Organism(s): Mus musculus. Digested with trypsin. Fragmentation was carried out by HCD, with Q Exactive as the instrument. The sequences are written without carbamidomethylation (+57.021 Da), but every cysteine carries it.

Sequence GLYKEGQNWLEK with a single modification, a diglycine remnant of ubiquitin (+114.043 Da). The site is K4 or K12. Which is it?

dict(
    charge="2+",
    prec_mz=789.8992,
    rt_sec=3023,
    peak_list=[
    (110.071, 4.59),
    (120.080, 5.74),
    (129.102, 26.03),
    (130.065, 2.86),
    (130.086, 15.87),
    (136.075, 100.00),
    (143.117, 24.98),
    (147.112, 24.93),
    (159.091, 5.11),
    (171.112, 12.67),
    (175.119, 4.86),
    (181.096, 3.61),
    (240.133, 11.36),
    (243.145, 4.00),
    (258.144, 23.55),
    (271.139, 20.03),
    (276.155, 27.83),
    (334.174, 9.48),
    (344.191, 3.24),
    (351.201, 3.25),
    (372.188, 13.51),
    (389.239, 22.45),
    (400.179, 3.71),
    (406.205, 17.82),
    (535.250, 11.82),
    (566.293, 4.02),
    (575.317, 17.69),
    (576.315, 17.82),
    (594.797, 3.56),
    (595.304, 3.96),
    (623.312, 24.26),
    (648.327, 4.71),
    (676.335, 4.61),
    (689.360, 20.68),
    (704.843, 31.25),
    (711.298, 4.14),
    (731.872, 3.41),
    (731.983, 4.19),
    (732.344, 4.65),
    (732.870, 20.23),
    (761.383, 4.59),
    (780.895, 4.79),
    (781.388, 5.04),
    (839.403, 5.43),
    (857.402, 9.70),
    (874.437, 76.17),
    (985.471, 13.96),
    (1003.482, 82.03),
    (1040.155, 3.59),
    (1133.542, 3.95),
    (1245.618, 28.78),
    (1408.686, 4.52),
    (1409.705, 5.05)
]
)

The modification sits at K4, so the peptide is GLYK(+114.04)EGQNWLEK. The ions y2 at 276.155, y7 at 874.437 and y8 at 1003.482 fit K4 and not K12.

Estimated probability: 99%
Marked peaks:
y1-18	129.102
y1-17	130.086
Y immonium	136.075
a2	143.117
y1	147.112
W immonium	159.091
b2	171.112
y2-18	258.144
y2	276.155
b3	334.174
int K(+114.04)E-28	344.191
int K(+114.04)E	372.188
y3	389.239
int YK(+114.04)	406.205
int YK(+114.04)E	535.250
y4	575.317
b4	576.315
y9^2	623.312
y5	689.360
y10^2	704.843
y11^2	761.383
parent-18^2	780.895
parent-17^2	781.388
y7	874.437
y8-18	985.471
y8	1003.482
y9	1245.618
y10	1408.686